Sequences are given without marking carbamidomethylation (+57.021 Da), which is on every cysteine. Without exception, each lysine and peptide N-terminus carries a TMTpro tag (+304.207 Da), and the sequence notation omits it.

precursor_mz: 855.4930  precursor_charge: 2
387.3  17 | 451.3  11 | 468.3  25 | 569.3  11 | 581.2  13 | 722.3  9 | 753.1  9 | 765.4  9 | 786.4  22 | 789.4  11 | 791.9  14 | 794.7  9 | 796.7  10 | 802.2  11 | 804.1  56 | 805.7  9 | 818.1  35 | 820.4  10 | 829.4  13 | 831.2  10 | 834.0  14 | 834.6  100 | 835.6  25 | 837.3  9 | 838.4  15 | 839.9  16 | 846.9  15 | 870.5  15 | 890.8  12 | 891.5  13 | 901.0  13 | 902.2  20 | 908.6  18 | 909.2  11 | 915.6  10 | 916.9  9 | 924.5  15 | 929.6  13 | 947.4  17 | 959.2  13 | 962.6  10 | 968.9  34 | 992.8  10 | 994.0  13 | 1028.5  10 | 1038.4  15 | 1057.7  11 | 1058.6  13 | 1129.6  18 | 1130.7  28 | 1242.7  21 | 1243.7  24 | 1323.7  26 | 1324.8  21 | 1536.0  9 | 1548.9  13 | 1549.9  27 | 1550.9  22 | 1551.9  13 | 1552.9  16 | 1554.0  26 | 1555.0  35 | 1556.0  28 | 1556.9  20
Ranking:
#1 YLTLENVADLVR [strong, 90%]
Formula: C71[13C]7H129N17[15N]2O23 | Error: +1.8 ppm | Bonds covered: 8 of 11 | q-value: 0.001 | Protein: Tripeptidyl-peptidase 1 (TPP1, O14773) | Residues: 79-90
What each peak is: [(387.3, "y3"), (468.3, "b1"), (786.4, "y7"), (915.6, "y8"), (924.5, "b5"), (1028.5, "y9"), (1038.4, "b6"), (1129.6, "y10"), (1242.7, "y11"), (1323.7, "b9"), (1324.8, "b9 iso1"), (1536.0, "b11")]

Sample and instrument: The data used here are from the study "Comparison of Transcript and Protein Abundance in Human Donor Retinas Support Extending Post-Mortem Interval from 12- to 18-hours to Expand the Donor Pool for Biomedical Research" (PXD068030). Source species: Homo sapiens. Conditions of this sample: material: retina (macular punch inferior to fovea); mixed in multiplex: post-mortem interval 12 h and 18 h, 7 donors; fraction: high pH fraction 30% acetonitrile. The proteins underwent trypsin digestion. Instrument: Orbitrap Eclipse (fragmentation by CID). MS2 resolution: low (0.5 m/z tolerance).